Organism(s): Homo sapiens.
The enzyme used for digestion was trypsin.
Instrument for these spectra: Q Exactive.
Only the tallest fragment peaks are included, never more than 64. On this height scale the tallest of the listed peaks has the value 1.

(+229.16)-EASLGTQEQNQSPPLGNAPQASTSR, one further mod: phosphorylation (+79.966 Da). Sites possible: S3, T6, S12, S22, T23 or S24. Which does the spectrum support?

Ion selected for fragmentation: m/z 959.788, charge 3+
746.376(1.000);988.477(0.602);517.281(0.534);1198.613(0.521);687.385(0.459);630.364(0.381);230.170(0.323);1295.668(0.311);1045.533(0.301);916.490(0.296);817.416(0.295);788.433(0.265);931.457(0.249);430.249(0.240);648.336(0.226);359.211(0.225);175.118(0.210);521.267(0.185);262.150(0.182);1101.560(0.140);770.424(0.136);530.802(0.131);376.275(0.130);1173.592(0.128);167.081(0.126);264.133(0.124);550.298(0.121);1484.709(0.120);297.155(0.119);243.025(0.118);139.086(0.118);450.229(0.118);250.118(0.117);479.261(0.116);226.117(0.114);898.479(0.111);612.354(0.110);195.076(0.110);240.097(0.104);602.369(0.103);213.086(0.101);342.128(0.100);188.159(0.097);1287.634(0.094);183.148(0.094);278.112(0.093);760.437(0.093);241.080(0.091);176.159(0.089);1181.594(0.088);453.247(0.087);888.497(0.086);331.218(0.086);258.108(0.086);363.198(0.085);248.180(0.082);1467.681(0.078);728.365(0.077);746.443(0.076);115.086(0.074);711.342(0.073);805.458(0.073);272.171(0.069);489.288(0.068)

The fragment evidence, b6 at 788.433, b7 at 916.490 and b8 at 1045.533, agrees with S12 but not with T6. On the basis of b3 at 517.281, b4 at 630.364 and b5 at 687.385, the site that fits is S12, not S3. For y7 at 746.376, y10 at 988.477 and y12 at 1198.613, S12 gives a match and placement on S22 gives none. Site: S12. Peptide: (+229.16)-EASLGTQEQNQS(+79.97)PPLGNAPQASTSR.

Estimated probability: 99%
Peak assignments:
y1	175.118
y2	262.150
y3	363.198
y4	450.229
y5	521.267
y7	746.376
y8	817.416
y9	931.457
y10	988.477
y11	1101.560
y12	1198.613
y13	1295.668
y13++	648.336
b1	359.211
b2	430.249
b3	517.281
b4	630.364
b5	687.385
b6	788.433
b7	916.490
b8	1045.533
b9	1173.592
b10	1287.634
y7-H2O	728.365
y12-NH3	1181.594
b4-H2O	612.354
b6-H2O	770.424
b7-H2O	898.479
b12-H3PO4	1484.709
a1	331.218
a3	489.288
a4	602.369
a6	760.437
a7	888.497
internal-PQ	226.117
internal-QE-H2O	240.097
internal-QE	258.108
internal-APQ	297.155
internal-PLGNA	453.247
internal-PPLGN	479.261
internal-PPLGNA	550.298
whole tag	230.170